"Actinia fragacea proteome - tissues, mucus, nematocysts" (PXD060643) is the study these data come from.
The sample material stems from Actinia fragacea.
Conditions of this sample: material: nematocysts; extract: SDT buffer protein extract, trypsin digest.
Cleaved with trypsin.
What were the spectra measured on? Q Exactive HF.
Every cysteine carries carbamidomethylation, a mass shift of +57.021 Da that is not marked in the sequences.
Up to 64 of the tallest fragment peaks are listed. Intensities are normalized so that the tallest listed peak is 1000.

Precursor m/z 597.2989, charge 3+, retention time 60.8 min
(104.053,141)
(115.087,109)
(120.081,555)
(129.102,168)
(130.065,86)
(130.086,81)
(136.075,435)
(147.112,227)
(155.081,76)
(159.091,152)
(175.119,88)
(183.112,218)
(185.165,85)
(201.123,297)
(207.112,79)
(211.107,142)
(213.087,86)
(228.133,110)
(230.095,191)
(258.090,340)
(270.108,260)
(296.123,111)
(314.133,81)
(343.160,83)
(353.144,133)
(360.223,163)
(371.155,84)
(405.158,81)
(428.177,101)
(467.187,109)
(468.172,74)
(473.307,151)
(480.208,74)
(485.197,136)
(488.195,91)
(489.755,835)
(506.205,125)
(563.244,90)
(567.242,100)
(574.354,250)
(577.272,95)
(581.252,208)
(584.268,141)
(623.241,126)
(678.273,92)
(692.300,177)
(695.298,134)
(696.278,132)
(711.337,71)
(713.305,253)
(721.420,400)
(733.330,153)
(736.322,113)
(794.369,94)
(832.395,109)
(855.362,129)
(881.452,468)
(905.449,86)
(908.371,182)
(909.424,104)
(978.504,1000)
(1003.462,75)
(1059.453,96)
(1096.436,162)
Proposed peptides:
- EVGPDTNVPCFTLNVK	high, 99%
Elemental formula: C78H124N20O26S | Explained intensity: 66% | Cleavages seen: 8 of 15 | Source protein: Uncharacterized protein LOC116287358 isoform X1 (LOC116287358, A0A6P8H366) | Residues: 584-599
Assigned peaks:
978.504  y8
489.755  y8 2+
120.081  imm. F
881.452  y7
721.420  y6
258.090  int PC
201.123  a2
270.108  int GPD
713.305  b7
574.354  y5
147.112  y1
581.252  b6-H2O
230.095  int PC-CO
129.102  y1-H2O
360.223  y3
733.330  int PCFTLN
473.307  y4
211.107  b2-H2O
695.298  b7-H2O
696.278  b7-NH3
506.205  int PCFT
296.123  int PDT-H2O
228.133  int LN
909.424  b9
428.177  int PDTN
794.369  b8-H2O
213.087  int PD
371.155  int GPDT
130.086  y1-NH3
405.158  int PCF
314.133  int PDT
155.081  int GP
480.208  b5-H2O